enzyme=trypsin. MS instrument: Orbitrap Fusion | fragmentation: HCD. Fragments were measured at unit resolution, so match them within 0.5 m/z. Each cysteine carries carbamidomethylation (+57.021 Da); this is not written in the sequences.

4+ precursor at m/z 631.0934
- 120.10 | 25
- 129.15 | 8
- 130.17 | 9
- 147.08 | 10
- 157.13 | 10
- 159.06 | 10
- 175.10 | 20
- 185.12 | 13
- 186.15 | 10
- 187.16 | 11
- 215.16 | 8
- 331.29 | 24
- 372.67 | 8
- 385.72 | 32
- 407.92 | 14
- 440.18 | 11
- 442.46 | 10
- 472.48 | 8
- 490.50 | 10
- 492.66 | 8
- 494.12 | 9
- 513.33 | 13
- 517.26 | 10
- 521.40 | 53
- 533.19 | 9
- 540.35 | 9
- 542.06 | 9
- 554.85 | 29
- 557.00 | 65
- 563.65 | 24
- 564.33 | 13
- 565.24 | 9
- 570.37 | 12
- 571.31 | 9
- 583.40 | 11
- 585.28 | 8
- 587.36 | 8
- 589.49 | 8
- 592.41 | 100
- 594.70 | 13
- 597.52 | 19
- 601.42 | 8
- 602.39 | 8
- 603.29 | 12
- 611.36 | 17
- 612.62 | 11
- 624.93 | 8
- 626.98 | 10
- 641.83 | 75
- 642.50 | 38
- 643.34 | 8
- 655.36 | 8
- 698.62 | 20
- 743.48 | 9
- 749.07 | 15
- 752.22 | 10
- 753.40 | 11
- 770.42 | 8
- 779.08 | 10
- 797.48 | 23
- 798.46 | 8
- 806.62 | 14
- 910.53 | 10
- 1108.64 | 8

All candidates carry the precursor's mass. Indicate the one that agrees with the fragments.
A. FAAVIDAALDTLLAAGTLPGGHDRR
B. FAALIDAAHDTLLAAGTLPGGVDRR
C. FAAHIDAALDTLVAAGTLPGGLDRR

C, that is, FAAHIDAALDTLVAAGTLPGGLDRR. Matched ions (b and y): 4 for A, 12 for B and 20 for C.

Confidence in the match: 99%
Fragment matches:
y12²⁺ 592.41
y13²⁺ 641.83
y11²⁺ 557.00
y10²⁺ 521.40
y7²⁺ 385.72
Imm-F 120.10
y2 331.29
b8 797.48
y14²⁺ 698.62
y1 175.10
y15²⁺ 749.07
y16²⁺ 806.62
b10²⁺ 513.33
b9 910.53
p-H2O⁴⁺ 626.98
y8²⁺ 442.46
b5 540.35
b8 13C 798.46
y7 770.42
b6 655.36